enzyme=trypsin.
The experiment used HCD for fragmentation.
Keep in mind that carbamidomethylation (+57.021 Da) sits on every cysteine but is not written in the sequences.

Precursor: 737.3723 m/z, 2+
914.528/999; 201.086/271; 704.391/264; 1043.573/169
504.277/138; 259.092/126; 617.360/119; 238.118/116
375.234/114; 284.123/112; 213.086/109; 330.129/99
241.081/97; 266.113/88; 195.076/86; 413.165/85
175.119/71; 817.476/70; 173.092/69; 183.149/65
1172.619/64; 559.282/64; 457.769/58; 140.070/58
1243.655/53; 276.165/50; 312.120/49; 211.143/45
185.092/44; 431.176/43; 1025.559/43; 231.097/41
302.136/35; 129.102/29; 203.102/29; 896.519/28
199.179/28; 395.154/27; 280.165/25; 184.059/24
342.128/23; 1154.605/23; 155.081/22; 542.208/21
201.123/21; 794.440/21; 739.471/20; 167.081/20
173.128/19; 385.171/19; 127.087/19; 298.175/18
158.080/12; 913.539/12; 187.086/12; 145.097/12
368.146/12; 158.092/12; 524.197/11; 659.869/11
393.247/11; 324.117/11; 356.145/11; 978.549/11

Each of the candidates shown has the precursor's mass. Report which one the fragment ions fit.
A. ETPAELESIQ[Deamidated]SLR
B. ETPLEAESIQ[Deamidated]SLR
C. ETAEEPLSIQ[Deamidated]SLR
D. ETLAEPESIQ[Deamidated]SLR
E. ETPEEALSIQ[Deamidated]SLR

C; ETAEEPLSIQ[Deamidated]SLR.

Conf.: 99%
Ion assignments:
  175.119 y1
  375.234 y3
  504.277 y4
  617.360 y5
  704.391 y6
  817.476 y7
  914.528 y8
  457.769 y8²⁺
  1043.573 y9
  1172.619 y10
  1243.655 y11
  231.097 b2
  302.136 b3
  431.176 b4
  158.092 y1-NH3
  896.519 y8-H2O
  1025.559 y9-H2O
  1154.605 y10-H2O
  213.086 b2-H2O
  284.123 b3-H2O
  413.165 b4-H2O
  542.208 b5-H2O
  203.102 a2
  145.097 int TA-CO
  155.081 int TA-H2O
  173.092 int TA
  173.128 int LS-CO
  183.149 int PL-CO
  201.086 int AE
  201.123 int LS
  211.143 int PL
  241.081 int EE-H2O
  259.092 int EE
  280.165 int PLS-H2O
  298.175 int PLS
  312.120 int AEE-H2O
  330.129 int AEE
  356.145 int EEP